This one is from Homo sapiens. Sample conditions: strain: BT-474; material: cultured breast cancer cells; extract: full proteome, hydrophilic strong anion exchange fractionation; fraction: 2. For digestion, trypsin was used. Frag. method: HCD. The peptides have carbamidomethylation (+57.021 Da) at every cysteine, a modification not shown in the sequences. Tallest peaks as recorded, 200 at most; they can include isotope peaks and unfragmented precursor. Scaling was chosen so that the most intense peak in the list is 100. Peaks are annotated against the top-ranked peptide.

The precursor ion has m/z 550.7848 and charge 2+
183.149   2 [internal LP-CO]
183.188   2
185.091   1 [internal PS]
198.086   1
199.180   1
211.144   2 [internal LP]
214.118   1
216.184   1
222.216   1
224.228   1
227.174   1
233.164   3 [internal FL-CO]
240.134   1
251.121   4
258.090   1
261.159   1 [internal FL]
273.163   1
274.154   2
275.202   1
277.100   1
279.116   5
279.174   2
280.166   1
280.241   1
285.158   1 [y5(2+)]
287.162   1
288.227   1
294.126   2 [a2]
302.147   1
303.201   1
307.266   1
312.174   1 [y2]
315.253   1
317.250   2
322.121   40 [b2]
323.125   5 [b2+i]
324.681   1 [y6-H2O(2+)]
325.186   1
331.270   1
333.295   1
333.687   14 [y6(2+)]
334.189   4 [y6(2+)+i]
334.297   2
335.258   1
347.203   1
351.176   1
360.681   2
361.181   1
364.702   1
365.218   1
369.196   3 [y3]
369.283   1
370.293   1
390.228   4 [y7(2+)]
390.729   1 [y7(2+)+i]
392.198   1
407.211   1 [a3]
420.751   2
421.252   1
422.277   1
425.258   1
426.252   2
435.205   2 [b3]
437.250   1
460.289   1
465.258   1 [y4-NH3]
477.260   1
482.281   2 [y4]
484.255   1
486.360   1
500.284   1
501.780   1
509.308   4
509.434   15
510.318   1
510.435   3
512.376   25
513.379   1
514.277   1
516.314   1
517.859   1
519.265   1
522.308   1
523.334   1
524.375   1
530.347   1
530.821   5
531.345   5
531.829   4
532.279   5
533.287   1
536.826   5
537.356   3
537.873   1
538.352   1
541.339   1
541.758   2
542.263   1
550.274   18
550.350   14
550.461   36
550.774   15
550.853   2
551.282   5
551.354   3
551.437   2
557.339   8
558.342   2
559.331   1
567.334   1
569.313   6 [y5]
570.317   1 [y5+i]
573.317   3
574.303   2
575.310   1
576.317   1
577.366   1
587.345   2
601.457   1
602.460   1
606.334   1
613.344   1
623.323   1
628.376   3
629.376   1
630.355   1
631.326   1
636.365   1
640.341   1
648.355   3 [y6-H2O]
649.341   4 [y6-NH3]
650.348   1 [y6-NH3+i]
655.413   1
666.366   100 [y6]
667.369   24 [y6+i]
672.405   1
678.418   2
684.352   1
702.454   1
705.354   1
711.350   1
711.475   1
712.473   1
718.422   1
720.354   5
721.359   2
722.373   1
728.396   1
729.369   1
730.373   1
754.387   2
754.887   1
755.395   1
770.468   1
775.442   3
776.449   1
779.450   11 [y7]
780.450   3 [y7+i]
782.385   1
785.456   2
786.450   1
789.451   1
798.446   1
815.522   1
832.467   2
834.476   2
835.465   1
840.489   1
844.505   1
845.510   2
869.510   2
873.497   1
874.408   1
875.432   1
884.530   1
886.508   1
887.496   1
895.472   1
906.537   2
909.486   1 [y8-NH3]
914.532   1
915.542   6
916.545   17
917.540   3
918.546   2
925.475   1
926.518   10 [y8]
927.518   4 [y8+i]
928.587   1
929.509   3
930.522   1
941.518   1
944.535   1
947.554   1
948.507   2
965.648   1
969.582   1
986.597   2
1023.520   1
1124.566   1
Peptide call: (+43.01)-MFLPSLGHR [0.99]
Modifications: carbamylation on the N-terminus; Elemental formula: C49H77N15O12S; From protein: Exosome complex component 10 (EXOSC10, Q01780); Residues: 694-702; Measured neutral mass: 1099.555 Da